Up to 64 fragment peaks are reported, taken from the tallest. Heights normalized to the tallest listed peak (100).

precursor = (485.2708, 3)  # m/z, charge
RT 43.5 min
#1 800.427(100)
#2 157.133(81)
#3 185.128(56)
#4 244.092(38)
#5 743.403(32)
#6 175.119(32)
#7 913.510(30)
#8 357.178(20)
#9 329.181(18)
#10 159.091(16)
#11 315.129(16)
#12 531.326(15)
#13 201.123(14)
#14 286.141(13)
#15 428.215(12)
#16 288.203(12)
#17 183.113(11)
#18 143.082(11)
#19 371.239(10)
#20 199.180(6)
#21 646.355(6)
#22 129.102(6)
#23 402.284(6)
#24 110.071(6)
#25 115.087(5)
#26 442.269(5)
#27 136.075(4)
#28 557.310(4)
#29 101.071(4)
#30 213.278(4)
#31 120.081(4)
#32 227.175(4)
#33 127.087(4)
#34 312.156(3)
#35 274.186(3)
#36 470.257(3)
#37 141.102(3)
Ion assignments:
* 175.119 = y1
* 274.186 = y2
* 402.284 = y3
* 531.326 = y4
* 646.355 = y5
* 743.403 = y6
* 800.427 = y7
* 913.510 = y8
* 185.128 = b2
* 428.215 = b5
* 157.133 = a2
* 115.087 = internal AA-28
* 143.082 = internal AA
* 199.180 = internal LL-28
* 227.175 = internal LL
* 244.092 = internal AGD
* 286.141 = internal GDL
* 315.129 = internal AAGD
* 357.178 = internal AGDL
Peptide call: IAAGDLLGPDEKVR (prob. 99%)
Mods: none
Formula: C63H108N18O21
Calculated monoisotopic mass: 1452.7936 Da
Explained intensity: 79%
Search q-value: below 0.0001
Residues whose order the peaks leave open: I1-A2, A3-D5

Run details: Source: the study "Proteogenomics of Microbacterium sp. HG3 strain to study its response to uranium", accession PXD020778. In terms of species, the sample is from Microbacterium sp. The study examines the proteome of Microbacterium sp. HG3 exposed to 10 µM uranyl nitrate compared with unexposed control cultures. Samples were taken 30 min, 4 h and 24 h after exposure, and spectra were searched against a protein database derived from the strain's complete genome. Conditions of this sample: strain: HG3. The peptides result from digestion with trypsin. Instrument of acquisition: Q Exactive HF.